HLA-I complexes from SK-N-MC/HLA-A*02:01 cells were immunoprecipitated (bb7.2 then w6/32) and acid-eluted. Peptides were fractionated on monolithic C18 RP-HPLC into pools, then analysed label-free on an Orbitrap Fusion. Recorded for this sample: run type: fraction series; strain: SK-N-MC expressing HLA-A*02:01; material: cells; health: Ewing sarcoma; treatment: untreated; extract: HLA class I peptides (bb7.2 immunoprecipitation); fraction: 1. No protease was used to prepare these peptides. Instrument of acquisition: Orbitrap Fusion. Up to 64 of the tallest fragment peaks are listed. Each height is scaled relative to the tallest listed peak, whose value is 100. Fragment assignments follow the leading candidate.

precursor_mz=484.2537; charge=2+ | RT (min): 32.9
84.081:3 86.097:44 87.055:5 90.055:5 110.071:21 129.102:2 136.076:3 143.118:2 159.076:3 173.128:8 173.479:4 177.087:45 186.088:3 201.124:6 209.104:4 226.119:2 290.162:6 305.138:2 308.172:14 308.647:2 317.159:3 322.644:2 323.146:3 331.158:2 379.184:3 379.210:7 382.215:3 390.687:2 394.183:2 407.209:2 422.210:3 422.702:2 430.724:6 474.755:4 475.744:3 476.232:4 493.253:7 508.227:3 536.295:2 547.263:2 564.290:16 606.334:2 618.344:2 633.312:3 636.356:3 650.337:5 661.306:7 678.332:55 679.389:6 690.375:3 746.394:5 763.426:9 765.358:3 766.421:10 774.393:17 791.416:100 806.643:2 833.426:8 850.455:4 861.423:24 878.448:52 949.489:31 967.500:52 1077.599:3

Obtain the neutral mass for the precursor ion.
With 1.00728 as the proton mass, (m/z − 1.00728) × 2 = 966.493 Da.

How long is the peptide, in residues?
10 amino acid residues.

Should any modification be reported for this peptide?
Negative.

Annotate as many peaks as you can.
90.055 is y1+; 177.087 is y2+; 308.172 is b3+; 379.210 is b4+; 493.253 is b5+; 564.290 is b6+; 678.332 is b7+; 791.416 is b8+; 878.448 is b9+; 159.076 is y2-H2O+; 390.687 is y8-NH3++; 290.162 is b3-H2O+; 547.263 is b6-NH3+; 661.306 is b7-NH3+; 331.158 is b7-NH3++; 774.393 is b8-NH3+; 861.423 is b9-NH3+; 430.724 is b9-H2O++; 143.118 is a2+; 536.295 is a6+; 650.337 is a7+; 763.426 is a8+; 850.455 is a9+; 475.744 is prec-NH3++; 967.500 is prec+; 173.128 is int LS-CO; 186.088 is int AN; 201.124 is int LS; 209.104 is int HA; 323.146 is int HAN; 394.183 is int HANA; 86.097 is L/I immonium; 87.055 is N immonium; 110.071 is H immonium

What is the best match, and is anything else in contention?
GLHANANLSA
How sure: confident

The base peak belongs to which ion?
m/z 791.416 = b8+; the first 8 residues (GLHANANL), charge 1+.

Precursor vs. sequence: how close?
The m/z calculates to 484.2514, so the error is +4.7 ppm.

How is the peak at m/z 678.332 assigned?
m/z 678.332 represents b7+, namely the first 7 residues (GLHANAN), charge 1+.